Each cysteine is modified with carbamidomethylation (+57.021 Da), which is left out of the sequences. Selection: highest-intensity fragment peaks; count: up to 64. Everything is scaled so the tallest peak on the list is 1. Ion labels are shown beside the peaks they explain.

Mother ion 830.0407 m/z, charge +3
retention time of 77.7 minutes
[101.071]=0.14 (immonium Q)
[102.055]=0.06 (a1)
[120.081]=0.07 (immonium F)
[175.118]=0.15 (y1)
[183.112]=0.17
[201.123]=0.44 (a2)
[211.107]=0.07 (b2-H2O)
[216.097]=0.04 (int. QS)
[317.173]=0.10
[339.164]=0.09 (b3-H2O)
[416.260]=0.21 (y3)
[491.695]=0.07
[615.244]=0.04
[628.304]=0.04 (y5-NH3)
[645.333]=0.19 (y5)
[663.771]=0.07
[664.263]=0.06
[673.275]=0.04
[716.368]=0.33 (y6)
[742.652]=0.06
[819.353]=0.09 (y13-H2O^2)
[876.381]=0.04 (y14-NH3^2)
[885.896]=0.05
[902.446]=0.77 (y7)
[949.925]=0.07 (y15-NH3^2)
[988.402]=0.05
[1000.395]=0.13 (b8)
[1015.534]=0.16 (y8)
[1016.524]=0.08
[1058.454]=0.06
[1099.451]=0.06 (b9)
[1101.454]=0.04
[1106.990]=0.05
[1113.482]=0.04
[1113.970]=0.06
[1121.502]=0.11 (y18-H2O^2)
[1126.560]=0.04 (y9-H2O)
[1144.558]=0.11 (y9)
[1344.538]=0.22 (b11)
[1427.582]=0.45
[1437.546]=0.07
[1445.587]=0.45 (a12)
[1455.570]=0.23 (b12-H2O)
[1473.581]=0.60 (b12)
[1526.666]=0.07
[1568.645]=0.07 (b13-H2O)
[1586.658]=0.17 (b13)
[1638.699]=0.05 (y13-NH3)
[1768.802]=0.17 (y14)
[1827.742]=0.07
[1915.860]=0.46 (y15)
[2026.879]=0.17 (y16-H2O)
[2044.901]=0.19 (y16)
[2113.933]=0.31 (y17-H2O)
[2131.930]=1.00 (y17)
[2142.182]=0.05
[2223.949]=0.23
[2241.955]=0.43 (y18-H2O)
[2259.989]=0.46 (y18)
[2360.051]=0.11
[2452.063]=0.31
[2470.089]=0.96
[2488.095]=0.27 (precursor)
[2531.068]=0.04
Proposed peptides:
  EVQSEFIEVMNEIWANDQIR and a calcium ion in place of two protons (+37.947 Da), position not fixed by the fragments, fairly high
From protein: Trifunctional enzyme subunit alpha, mitochondrial (Hadha, Q8BMS1)
Location: 67-86
Organism: Mus musculus
Observed mass: 2487.100 Da

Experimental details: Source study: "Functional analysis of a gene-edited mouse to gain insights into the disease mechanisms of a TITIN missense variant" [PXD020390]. Sample organism: Mus musculus. The sample: material: heart. The digestion used trypsin. Mass spectrometer used: Q Exactive.